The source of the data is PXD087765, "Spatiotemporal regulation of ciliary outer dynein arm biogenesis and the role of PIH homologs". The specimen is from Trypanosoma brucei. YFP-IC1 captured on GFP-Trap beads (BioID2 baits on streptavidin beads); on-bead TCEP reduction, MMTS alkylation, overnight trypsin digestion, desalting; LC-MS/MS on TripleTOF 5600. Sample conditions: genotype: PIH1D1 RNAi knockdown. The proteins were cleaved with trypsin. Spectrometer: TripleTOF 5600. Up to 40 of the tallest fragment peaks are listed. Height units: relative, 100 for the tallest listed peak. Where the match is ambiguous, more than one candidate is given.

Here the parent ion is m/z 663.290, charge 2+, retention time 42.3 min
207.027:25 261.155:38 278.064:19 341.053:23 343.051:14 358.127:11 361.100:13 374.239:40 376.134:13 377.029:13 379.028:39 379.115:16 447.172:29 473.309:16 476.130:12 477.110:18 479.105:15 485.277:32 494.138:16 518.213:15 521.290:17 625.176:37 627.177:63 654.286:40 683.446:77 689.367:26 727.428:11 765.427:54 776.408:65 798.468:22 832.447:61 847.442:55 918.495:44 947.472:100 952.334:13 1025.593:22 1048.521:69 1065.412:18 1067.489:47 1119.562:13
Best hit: C(mmts)GATDC(mmts)PIVIGGK
Est. probability: 0.99
Other contenders: none
Theoretical neutral mass: 1324.5648 Da | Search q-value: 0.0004 | Taxon: Trypanosoma brucei | Observed mass: 1324.565 Da | Order not shown by the fragments: C1-G2, P7-I8, G11-K13
Ion assignments: b2 (207.03), y3 (261.16), b3 (278.06), b4-H2O (361.10), y4 (374.24), b4 (379.12), y5 (473.31), b5-H2O (476.13), b5 (494.14), prec-H2O++ (654.29), y7 (683.45), y8 (832.45), y9 (947.47), b9 (952.33), y10 (1048.52), b10 (1065.41), y11 (1119.56)